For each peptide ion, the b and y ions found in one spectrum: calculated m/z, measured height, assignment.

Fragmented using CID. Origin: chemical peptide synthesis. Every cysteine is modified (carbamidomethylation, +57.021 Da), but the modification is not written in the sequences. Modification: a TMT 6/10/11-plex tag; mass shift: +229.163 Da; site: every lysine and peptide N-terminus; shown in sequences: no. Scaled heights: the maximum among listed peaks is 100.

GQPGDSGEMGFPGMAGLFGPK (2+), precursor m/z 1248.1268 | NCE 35
376.276	10	y1
415.250	20	b2
473.328	20	y2
512.303	2	b3
530.350	32	y3
569.324	4	b4
602.341	1	y10^2
675.876	2	y11^2
677.418	32	y4
684.351	78	b5
704.386	1	y12^2
769.907	1	y13^2
771.383	6	b6
790.502	8	y5
828.405	5	b7
834.428	2	y14^2
847.524	28	y6
862.939	2	y15^2
906.455	3	y16^2
918.561	21	y7
957.448	26	b8
963.968	2	y17^2
992.479	2	y18^2
1041.005	5	y19^2
1049.602	8	y8
1088.488	17	b9
1105.035	2	y20^2
1106.623	10	y9
1145.509	24	b10
1203.676	100	y10
1292.578	59	b11
1350.744	9	y11
1389.631	4	b12
1407.766	21	y12
1446.652	5	b13
1538.806	13	y13
1577.693	8	b14
1648.730	8	b15
1667.849	2	y14
1705.751	5	b16
1724.870	4	y15
1811.902	32	y16
1818.835	9	b17
1926.929	2	y17
1965.904	10	b18

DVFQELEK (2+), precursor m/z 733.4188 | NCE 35
345.197	80	b1
376.276	63	y1
444.266	54	b2
505.318	39	y2
591.334	54	b3
618.402	84	y3
719.393	49	b4
747.445	40	y4
848.435	96	b5
875.504	43	y5
961.519	49	b6
1022.572	100	y6
1090.562	71	b7
1121.640	51	y7

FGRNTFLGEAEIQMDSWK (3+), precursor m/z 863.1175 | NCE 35
376.276	47	y1
377.239	15	b1
476.764	3	b6^2
533.306	12	b7^2
562.355	32	y2
568.802	3	y7^2
626.338	35	b9^2
633.323	6	y8^2
649.387	65	y3
661.856	26	b10^2
704.404	12	b4
726.378	100	b11^2
733.363	9	y10^2
761.874	9	y11^2
764.414	44	y4
782.920	68	b12^2
805.452	9	b5
818.416	38	y12^2
846.949	53	b13^2
891.950	6	y13^2
895.455	32	y5
912.469	18	b14^2
942.474	3	y14^2
952.520	3	b6
969.983	85	b15^2
999.496	9	y15^2
1013.499	29	b16^2
1023.513	29	y6
1065.604	9	b7
1077.546	6	y16^2
1106.057	9	y17^2
1106.538	18	b17^2
1122.626	24	b8
1136.597	12	y7
1251.668	6	b9
1265.640	3	y8
1322.705	6	b10
1336.677	6	y9
1451.748	9	b11
1564.832	3	b12

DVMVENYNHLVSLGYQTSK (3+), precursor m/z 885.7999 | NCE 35
345.197	4	b1
376.276	17	y1
428.242	1	y5^2
444.266	3	b2
456.753	1	y6^2
463.308	10	y2
513.295	2	y7^2
556.811	1	y8^2
564.355	17	y3
575.306	6	b3
606.345	1	y9^2
662.887	2	y10^2
666.316	92	b9^2
674.374	13	b4
692.414	22	y4
722.858	84	b10^2
731.417	7	y11^2
772.392	100	b11^2
788.438	32	y12^2
803.417	14	b5
815.908	16	b12^2
855.477	31	y5
869.970	4	y13^2
872.451	3	b13^2
900.961	17	b14^2
912.499	67	y6
917.460	10	b6
926.991	4	y14^2
982.493	17	b15^2
991.513	7	y15^2
1025.583	19	y7
1041.047	2	y16^2
1046.522	24	b16^2
1080.523	12	b7
1097.046	6	b17^2
1106.567	3	y17^2
1112.615	60	y8
1140.562	7	b18^2
1156.101	3	y18^2
1194.566	30	b8
1211.683	38	y9
1324.767	11	y10
1331.625	3	b9
1444.709	2	b10
1543.778	2	b11
1575.869	1	y12

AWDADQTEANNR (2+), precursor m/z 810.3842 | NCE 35
289.162	1	y2
301.207	13	b1
403.205	1	y3
474.242	24	y4
487.287	11	b2
602.314	100	b3
603.284	24	y5
660.284	1	y11^2
673.351	10	b4
704.332	6	y6
788.378	90	b5
832.391	62	y7
916.436	12	b6
947.418	8	y8
1017.484	7	b7
1018.455	86	y9
1133.482	16	y10
1146.526	21	b8
1217.564	7	b9
1319.561	17	y11
1331.607	4	b10
1445.649	6	b11

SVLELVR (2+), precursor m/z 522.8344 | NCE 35
175.119	29	y1
274.187	2	y2
317.202	10	b1
387.271	59	y3
416.271	13	b2
516.314	5	y4
529.355	12	b3
629.398	12	y5
658.397	100	b4
728.466	13	y6
771.481	75	b5
870.550	45	b6

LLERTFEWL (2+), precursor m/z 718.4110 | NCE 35
318.181	8	y2
343.254	17	b1
371.245	10	b4^2
421.768	7	b5^2
426.224	2	y6^2
447.224	3	y3
456.338	20	b2
490.745	2	y7^2
495.303	14	b6^2
547.287	11	y8^2
559.824	100	b7^2
585.381	36	b3
594.292	3	y4
652.864	99	b8^2
695.340	23	y5
741.482	11	b4
842.530	5	b5
851.441	30	y6
980.484	17	y7
989.598	12	b6
1093.568	33	y8
1118.641	20	b7
1304.720	2	b8

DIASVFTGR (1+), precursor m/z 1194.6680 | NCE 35
345.197	2	b1
458.281	3	b2
480.257	1	y4
529.318	5	b3
579.325	1	y5
616.350	8	b4
666.357	1	y6
715.419	9	b5
737.394	2	y7
850.478	100	y8
862.487	11	b6
963.535	6	b7
1020.556	8	b8

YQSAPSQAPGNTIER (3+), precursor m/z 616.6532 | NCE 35
304.162	5	y2
393.709	19	y7^2
417.246	5	y3
429.227	8	y8^2
493.257	3	y9^2
518.293	8	y4
521.292	5	b2
536.773	3	y10^2
585.299	100	y11^2
608.324	11	b3
664.334	3	y13^2
679.361	68	b4
689.358	3	y6
786.410	81	y7
857.448	16	y8
985.506	5	y9
991.505	3	b7
1062.542	5	b8
1169.591	16	y11

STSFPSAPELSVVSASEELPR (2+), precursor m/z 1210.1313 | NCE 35
385.256	4	y3
418.250	6	b2
505.282	21	b3
514.298	6	y4
587.309	1	y11^2
643.341	2	y5
652.350	40	b4
730.373	6	y6
749.403	2	b5
801.410	5	y7
836.435	17	b6
884.460	1	y17^2
888.442	16	y8
907.472	36	b7
957.994	1	y18^2
987.511	12	y9
1004.525	1	b8
1086.579	7	y10
1133.568	10	b9
1173.611	12	y11
1246.652	6	b10
1286.695	15	y12
1333.684	4	b11
1415.738	4	y13
1432.752	7	b12
1512.790	77	y14
1531.821	10	b13
1583.828	12	y15
1618.853	2	b14
1670.859	7	y16
1689.890	2	b15
1767.912	100	y17
1776.922	1	b16
1905.964	3	b17
1914.981	7	y18

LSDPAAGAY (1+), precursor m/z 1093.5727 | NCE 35
343.254	3	b1
430.286	5	b2
545.313	100	b3
549.267	4	y6
642.366	2	b4
713.403	12	b5
784.440	20	b6
841.462	15	b7
912.499	30	b8

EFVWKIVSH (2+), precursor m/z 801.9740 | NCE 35
243.109	2	y2
342.177	3	y3
359.213	8	b1
455.261	3	y4
499.803	2	y6^2
506.281	11	b2
549.337	4	y7^2
574.847	15	b5^2
605.350	14	b3
622.871	1	y8^2
631.389	44	b6^2
680.923	100	b7^2
724.439	73	b8^2
791.429	4	b4
812.519	5	y5
998.598	13	y6
1097.667	6	y7
1148.687	6	b5
1244.735	9	y8
1261.771	8	b6
1360.839	11	b7
1447.871	13	b8